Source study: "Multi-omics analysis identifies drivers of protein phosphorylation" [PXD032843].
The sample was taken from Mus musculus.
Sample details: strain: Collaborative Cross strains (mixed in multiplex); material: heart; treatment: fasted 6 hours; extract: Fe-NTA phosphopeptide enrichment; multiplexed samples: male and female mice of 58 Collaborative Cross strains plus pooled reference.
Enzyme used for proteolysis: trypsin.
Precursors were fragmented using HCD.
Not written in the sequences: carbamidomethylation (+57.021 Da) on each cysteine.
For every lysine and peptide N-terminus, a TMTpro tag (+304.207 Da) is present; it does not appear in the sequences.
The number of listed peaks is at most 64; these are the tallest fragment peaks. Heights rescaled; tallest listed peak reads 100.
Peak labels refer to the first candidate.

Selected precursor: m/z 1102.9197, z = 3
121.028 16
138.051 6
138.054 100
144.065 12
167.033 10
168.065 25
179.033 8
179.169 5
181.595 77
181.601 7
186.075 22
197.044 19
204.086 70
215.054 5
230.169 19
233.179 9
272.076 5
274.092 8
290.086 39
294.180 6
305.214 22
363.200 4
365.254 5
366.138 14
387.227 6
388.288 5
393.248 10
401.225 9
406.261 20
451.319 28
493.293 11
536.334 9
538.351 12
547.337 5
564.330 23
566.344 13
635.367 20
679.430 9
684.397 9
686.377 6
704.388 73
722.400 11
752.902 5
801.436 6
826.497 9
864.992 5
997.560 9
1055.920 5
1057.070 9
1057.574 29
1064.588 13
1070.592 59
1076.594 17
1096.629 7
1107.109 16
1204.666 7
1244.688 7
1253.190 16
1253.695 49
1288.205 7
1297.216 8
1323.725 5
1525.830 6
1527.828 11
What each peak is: y1 +K = 451.319 | y2 +S = 538.351 | y12++ = 864.992 | y16++ = 1057.070 | y19++ +PVV = 1204.666 | y20++ +P = 1253.190 | b1 +T = 406.261 | b2 +S = 493.293 | b3 +A = 564.330 | b4 +A = 635.367 | y20-NH3++ = 1244.688 | b5-H3PO4 = 704.388 | b6-H3PO4 = 801.436 | b8-H3PO4 = 997.560 | b9-H3PO4 = 1096.629 | a3 = 536.334 | int. PPV = 294.180 | int. PPVV = 393.248 | cleaved tag = 305.214
Peptide: TSAAS[+79.9663]PPVVPSAEQPRPIVEEELSK
Est. probability: 0.90
Also possible: none found
Mods: phosphorylation on S5; Precursor error: -1.0 ppm; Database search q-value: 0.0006; Source protein: Protein phosphatase inhibitor 2 (Ppp1r2, Q9DCL8); Position in protein: 19-43; Organism: Mus musculus; Measured neutral mass: 3305.737 Da